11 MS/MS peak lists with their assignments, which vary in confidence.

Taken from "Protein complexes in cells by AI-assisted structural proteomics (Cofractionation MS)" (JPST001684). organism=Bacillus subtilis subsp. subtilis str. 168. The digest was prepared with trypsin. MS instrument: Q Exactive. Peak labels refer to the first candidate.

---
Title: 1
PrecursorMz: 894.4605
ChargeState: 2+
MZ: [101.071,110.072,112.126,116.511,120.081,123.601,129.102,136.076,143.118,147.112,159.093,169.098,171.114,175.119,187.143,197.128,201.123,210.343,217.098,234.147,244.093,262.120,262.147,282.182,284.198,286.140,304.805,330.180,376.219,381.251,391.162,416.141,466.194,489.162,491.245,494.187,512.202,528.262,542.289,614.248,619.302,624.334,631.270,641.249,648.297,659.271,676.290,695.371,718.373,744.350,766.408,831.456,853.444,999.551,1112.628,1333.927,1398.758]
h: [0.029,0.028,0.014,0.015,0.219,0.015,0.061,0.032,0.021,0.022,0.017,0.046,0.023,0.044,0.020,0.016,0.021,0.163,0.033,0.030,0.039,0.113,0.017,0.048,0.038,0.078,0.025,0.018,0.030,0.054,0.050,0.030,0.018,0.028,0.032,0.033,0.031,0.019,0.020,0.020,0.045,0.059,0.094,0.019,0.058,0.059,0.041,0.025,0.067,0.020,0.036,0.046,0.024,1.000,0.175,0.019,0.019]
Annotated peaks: y1 +K 147.112, y2 +S 234.147, y4 +AA 376.219, y5 +D 491.245, y6 +Q 619.302, y7 +V 718.373, y8 +I 831.456, y10 +PA 999.551, y11 +I 1112.628, b2 +FN 262.120, b3 +E 391.162, b6 +DGL 676.290, y1-H2O 129.102, b4-NH3 489.162, b6-NH3 659.271, a6 648.297, int GL-CO 143.118, int PA 169.098, int GL 171.114, int NE 244.093, int IPA 282.182, int GLI 284.198, int DGL 286.140, int GLIP 381.251, int NEDG 416.141, int PAIVQD 624.334, immonium Q 101.071, immonium F 120.081
ID: FNEDGLIPAIVQDAASK
P(correct): 99%
Chemical formula: C79H126N20O27
Theoretical neutral mass: 1786.9101 Da
Precursor mass error: -2.1 ppm

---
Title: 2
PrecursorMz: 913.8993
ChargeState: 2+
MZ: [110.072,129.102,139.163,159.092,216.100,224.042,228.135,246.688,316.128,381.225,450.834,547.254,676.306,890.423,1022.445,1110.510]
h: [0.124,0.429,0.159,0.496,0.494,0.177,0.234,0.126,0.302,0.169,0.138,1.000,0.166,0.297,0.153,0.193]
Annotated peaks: y4 547.254, y7 +TIE 890.423, y9 +GY 1110.510, b2 +WE 316.128, y1-H2O 129.102, immonium W 159.092
ID: WESAGADGYTIEPC[+71.0371]EK
P(correct): 90%

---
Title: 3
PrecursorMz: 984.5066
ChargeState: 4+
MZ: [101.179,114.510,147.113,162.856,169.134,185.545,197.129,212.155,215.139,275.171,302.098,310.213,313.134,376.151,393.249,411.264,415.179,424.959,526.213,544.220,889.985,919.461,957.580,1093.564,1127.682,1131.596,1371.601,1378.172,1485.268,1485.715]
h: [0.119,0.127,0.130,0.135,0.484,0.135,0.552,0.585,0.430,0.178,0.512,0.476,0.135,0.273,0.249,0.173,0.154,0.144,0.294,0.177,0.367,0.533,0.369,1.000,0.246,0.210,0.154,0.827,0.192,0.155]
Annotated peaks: y1 +K 147.113, y3 +AG 275.171, y25++ 1378.172, y27++ +TL 1485.268, y30+++ +PVL 1093.564, b4 415.179, b5 +E 544.220, b5-H2O 526.213, a2 215.139, int DGE 302.098, int LPV 310.213
ID: ELDGELPVLTLPTDYSRPAVQTFEGDRIAFSLEAGK
P(correct): 60%
Lower-ranked matches: something unlisted, 40%

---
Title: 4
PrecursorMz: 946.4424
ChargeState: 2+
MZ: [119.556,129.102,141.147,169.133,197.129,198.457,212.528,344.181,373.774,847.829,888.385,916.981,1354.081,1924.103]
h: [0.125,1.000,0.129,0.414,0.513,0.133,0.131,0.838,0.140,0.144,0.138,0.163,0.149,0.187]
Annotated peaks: b3 +ETI 344.181, y1-H2O 129.102
ID: ETIYGDSPYDMAALFAK
P(correct): 60%
Lower-ranked matches: something unlisted, 40%

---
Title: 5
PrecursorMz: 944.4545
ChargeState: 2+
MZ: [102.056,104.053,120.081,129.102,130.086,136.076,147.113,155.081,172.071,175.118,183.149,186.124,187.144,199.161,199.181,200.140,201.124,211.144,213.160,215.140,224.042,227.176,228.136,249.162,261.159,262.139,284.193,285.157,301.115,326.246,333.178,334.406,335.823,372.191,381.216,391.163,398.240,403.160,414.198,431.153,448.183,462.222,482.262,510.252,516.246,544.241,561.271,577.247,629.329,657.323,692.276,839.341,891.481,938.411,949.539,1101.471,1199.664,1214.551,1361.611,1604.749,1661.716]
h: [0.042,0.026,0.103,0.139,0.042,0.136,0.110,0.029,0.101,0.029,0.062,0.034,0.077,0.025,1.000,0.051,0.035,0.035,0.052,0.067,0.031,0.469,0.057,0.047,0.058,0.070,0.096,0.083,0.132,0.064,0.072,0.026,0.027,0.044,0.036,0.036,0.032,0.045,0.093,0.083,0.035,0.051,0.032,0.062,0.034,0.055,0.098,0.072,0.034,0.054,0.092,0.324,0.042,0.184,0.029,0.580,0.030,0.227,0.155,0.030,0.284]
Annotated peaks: y1 +K 147.113, y2 +D 262.139, y3 +A 333.178, y4 +E 462.222, y5 +D 577.247, y6 +D 692.276, y7 +F 839.341, y8 +V 938.411, y9 +Y 1101.471, y10 +I 1214.551, y11 +F 1361.611, y14 +GNE 1661.716, b2 +II 227.176, b3 +G 284.193, b4 +N 398.240, y1-H2O 129.102, y1-NH3 130.086, b4-NH3 381.216, b5-NH3 510.252, b6-NH3 657.323, a2 199.181, int GN 172.071, int FI 261.159, int IGN 285.157, int GNE 301.115, int NEF 391.163, int IGNE 414.198, int GNEF 448.183, immonium E 102.056, immonium F 120.081, immonium Y 136.076
ID: IIGNEFIYVFDDEADK
P(correct): 99%
Chemical formula: C87H126N18O29
Theoretical neutral mass: 1886.8938 Da
Precursor mass error: +0.3 ppm

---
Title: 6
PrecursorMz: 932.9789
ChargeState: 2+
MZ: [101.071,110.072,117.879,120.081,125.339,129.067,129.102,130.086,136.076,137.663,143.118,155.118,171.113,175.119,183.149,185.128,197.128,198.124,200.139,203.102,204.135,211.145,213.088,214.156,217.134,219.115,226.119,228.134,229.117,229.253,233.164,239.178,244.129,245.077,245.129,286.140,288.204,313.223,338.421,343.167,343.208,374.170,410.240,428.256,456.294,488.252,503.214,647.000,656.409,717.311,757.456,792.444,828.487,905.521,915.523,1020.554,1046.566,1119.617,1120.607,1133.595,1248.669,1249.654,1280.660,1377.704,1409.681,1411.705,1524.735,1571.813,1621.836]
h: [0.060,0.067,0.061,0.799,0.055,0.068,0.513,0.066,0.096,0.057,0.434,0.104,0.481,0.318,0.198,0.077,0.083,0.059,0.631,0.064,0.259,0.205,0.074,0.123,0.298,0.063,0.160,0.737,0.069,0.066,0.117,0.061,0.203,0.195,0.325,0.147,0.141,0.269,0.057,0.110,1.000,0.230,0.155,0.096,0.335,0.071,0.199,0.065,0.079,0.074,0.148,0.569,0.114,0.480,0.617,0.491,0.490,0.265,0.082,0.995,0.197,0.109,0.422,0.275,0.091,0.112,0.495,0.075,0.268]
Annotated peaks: y1 +R 175.119, y2 +L 288.204, y6 792.444, y7 +L 905.521, y8 +D 1020.554, y9 +V 1119.617, y10 +E 1248.669, y11 +E 1377.704, y13 +PF 1621.836, b2 +KD 244.129, b4 +PF 488.252, b2-H2O 226.119, int PFE 374.170, int PFEE 503.214, int PFEEVD 717.311, immonium F 120.081, immonium Y 136.076
ID: KDPFEEVDLPYMLLR
P(correct): 99%
Chemical formula: C86H133N19O25S
Theoretical neutral mass: 1863.9441 Da
Precursor mass error: -0.4 ppm

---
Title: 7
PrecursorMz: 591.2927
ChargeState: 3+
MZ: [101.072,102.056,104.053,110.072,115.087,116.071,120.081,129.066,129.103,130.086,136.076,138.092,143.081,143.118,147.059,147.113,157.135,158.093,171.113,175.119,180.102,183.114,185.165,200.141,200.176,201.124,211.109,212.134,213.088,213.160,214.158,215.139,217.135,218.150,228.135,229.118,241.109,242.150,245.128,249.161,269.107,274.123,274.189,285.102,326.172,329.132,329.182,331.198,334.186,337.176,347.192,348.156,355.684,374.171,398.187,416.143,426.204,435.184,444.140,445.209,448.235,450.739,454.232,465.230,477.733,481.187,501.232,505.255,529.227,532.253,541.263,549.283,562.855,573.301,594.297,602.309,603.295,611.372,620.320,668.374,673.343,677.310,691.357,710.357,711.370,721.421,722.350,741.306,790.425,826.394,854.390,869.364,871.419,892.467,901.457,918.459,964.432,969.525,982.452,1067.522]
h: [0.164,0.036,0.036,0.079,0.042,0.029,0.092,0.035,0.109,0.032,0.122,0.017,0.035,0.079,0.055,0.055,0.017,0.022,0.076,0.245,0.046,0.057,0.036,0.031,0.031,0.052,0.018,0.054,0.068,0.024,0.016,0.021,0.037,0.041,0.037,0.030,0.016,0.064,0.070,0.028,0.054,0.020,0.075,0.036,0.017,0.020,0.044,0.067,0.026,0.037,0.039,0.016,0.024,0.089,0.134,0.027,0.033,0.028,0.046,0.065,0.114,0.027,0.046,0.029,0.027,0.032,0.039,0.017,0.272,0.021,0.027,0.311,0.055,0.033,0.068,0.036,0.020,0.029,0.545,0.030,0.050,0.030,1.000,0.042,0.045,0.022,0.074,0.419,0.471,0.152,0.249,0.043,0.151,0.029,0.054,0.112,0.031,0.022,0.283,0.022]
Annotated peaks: y1 +R 175.119, y2 +V 274.189, y3 +C[+71.0371] 448.235, y4 +T 549.283, y5 +A 620.320, y6 +A 691.357, y7 +V 790.425, b3 +IM[+15.9949]H 398.187, b4 +M 529.227, b6 +PD 741.306, b7 +L 854.390, b8 +Q 982.452, b9++ +V 541.263, y1-NH3 158.093, y4-NH3 532.253, y5-H2O 602.309, y5-NH3 603.295, y6-H2O 673.343, y6-H2O++ 337.176, y8-NH3 901.457, y8-H2O++ 450.739, b3-CH4SO 334.186, b4-CH4SO 465.230, b6-CH4SO 677.310, b8-H2O 964.432, a4 501.232, a7 826.394, int AA-CO 115.087, int AA 143.081, int VA-CO 143.118, int VA 171.113, int QV-CO 200.141, int DL-CO 201.124, int PD 213.088, int QV 228.135, int DL 229.118, int LQ 242.150, int HM 269.107, int C[+71.0371]V 274.123, int M[+15.9949]H 285.102, int PDL 326.172, int M[+15.9949]HM 416.143, int PDLQ 454.232, int HMPD 481.187, immonium Q 101.072, immonium M 104.053, immonium H 110.072
ID: IM[+15.9949]HMPDLQVAATC[+71.0371]VR
P(correct): 85%
Lower-ranked matches: something unlisted, 15%

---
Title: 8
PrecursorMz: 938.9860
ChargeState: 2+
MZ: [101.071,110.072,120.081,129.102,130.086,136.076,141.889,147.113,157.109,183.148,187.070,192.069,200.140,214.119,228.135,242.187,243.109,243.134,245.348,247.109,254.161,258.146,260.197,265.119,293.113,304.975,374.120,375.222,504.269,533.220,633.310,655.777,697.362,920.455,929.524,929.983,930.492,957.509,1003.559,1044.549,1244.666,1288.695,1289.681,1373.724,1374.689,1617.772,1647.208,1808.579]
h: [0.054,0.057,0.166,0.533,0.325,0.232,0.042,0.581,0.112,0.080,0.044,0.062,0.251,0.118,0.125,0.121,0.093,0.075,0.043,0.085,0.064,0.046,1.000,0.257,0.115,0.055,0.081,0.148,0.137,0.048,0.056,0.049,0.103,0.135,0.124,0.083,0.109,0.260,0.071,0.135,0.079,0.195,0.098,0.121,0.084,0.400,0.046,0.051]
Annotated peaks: y1 +K 147.113, y2 +L 260.197, y3 +D 375.222, y4 +E 504.269, y5 +E 633.310, y8 +SSL 920.455, b2 +RP 254.161, b6 697.362, b8 +FI 957.509, b9 +S 1044.549, b11 +SL 1244.666, b12 +E 1373.724, b14 +ED 1617.772, y1-H2O 129.102, y1-NH3 130.086, y2-H2O 242.187, a8 929.524, precursor-H2O++ 929.983, int VQ-CO 200.140, int VQ 228.135, int LE 243.134, int EED 374.120, immonium Q 101.071, immonium F 120.081, precursor-H2O++ isotope 930.492
ID: RPSEVQFISSLEEDLK
P(correct): 99%
Chemical formula: C82H133N21O29
Theoretical neutral mass: 1875.9578 Da
Precursor mass error: -0.2 ppm

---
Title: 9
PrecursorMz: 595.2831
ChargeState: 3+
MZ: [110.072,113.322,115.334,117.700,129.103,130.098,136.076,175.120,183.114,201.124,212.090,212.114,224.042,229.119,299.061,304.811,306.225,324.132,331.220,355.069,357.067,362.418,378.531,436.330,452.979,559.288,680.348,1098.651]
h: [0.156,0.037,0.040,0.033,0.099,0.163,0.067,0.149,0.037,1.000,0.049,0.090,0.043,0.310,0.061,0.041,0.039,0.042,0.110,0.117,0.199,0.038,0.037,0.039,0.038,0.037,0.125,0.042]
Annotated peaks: y1 +R 175.120, b2 +DI 229.119, a2 201.124, immonium Y 136.076
ID: DIPVTYAC[+71.0371]ATLGEM[+15.9949]GR
P(correct): 60%
Lower-ranked matches: something unlisted, 40%

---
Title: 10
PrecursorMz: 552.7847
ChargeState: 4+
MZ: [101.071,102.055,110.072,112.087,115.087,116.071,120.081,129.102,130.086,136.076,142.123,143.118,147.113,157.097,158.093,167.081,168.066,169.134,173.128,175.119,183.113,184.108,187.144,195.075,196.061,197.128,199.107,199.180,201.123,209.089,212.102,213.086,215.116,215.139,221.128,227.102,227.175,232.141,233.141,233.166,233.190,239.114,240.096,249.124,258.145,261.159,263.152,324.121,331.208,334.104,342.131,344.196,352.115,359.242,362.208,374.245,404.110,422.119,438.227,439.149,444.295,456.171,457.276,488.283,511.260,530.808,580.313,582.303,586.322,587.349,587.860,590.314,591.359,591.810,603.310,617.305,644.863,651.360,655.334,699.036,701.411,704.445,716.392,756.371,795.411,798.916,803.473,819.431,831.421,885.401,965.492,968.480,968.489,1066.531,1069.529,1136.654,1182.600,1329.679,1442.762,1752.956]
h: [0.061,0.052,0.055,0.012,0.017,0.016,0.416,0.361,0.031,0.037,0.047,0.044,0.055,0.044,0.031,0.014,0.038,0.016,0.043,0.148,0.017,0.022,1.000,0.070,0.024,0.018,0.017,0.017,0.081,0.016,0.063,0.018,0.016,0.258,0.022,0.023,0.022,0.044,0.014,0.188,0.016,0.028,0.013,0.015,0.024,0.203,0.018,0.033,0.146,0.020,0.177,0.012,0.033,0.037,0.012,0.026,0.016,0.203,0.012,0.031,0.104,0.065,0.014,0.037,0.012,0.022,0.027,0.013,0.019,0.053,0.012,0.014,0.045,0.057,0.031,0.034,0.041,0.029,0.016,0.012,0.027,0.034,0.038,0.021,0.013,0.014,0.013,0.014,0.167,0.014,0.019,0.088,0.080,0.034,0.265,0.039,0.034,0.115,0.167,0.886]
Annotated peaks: y1 +R 175.119, y2 +G 232.141, y3 +V 331.208, y4 +I 444.295, y5 +F 591.359, y6 +L 704.445, y9 +RFE 1136.654, y14 1752.956, b2 +NP 212.102, b4 +ED 456.171, y1-NH3 158.093, y2-NH3 215.116, b2-NH3 195.075, b3-NH3 324.121, b4-NH3 439.149, a2 184.108, int PED 342.131, int LFI 374.245, int PRFTD 617.305, immonium E 102.055, immonium R-NH3 112.087, immonium F 120.081
ID: NPEDPRFTDRFELFIVGR
P(correct): 99%
Chemical formula: C100H150N28O29
Theoretical neutral mass: 2207.1124 Da
Precursor mass error: -1.2 ppm

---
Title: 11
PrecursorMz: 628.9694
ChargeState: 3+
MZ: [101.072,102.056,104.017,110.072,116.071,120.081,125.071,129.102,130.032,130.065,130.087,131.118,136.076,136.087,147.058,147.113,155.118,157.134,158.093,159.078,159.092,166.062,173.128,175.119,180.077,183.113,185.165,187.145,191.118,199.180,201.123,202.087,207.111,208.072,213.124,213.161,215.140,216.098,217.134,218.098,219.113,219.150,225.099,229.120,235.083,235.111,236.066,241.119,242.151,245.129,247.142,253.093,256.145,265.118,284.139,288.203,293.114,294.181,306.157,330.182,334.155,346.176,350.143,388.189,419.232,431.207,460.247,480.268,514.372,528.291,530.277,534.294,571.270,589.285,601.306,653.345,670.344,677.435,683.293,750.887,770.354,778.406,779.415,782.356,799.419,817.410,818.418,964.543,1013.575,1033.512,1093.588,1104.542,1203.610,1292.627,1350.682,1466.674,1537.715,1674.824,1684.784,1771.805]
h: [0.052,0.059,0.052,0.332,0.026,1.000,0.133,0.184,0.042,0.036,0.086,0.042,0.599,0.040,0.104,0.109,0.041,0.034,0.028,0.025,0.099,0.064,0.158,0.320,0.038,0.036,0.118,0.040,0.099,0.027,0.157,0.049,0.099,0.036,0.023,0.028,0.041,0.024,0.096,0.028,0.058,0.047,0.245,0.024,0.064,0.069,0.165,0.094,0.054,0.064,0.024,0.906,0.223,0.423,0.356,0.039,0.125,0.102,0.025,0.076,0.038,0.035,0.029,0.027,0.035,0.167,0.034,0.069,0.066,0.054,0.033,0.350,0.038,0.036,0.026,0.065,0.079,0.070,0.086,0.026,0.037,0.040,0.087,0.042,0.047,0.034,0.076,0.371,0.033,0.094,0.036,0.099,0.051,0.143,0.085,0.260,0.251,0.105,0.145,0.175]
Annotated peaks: y1 +R 175.119, y4 +GLD 460.247, y5 +E 589.285, y8++ +TLR 480.268, y11 +SMD 1292.627, y12 +C[+71.0371] 1466.674, y13 +A 1537.715, y14 +F 1684.784, y15 +S 1771.805, b2 +LS 201.123, b4 +FA 419.232, y1-NH3 158.093, b2-H2O 183.113, b3-H2O 330.182, a2 173.128, immonium E 102.056, immonium F 120.081
ID: LSFAC[+71.0371]SMDTLREGLDR
P(correct): 90%